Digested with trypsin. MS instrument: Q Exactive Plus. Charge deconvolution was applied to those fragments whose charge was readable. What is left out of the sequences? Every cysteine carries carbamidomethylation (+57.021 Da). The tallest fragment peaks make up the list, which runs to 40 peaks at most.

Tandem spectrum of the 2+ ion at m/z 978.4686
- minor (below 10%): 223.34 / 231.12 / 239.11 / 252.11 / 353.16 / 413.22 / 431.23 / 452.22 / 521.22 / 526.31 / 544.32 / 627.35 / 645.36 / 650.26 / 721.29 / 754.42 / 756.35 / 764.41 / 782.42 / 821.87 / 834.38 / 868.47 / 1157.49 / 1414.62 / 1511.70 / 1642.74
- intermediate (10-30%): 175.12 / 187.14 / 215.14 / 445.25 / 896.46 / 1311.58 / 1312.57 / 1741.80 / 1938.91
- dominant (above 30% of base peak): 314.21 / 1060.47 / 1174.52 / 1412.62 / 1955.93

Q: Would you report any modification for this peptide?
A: Modifications to report: none.

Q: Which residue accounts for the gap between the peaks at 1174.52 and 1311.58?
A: A gap of 137.06 fits histidine (H), residue mass 137.06.

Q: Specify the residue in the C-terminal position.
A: Arginine, R.

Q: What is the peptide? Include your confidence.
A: TIVMVTHNPELAEACDR
How sure: confident, 99%

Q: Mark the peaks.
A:
- 175.12: y_1
- 187.14: a_2
- 215.14: b_2
- 231.12: int. VM
- 239.11: int. TH
- 252.11: int. HN
- 314.21: b_3
- 353.16: int. THN
- 431.23: int. VMVT
- 445.25: b_4
- 452.22: int. VTHN
- 521.22: y_4
- 526.31: b_5-18
- 544.32: b_5
- 627.35: b_6-18
- 645.36: b_6
- 650.26: y_5
- 721.29: y_6
- 756.35: y_13^2
- 764.41: b_7-18
- 782.42: b_7
- 821.87: y_14^2
- 834.38: y_7
- 868.47: a_8
- 896.46: b_8
- 1060.47: y_9
- 1157.49: y_10-17
- 1174.52: y_10
- 1311.58: y_11
- 1412.62: y_12
- 1511.70: y_13
- 1642.74: y_14
- 1741.80: y_15
- 1955.93: parent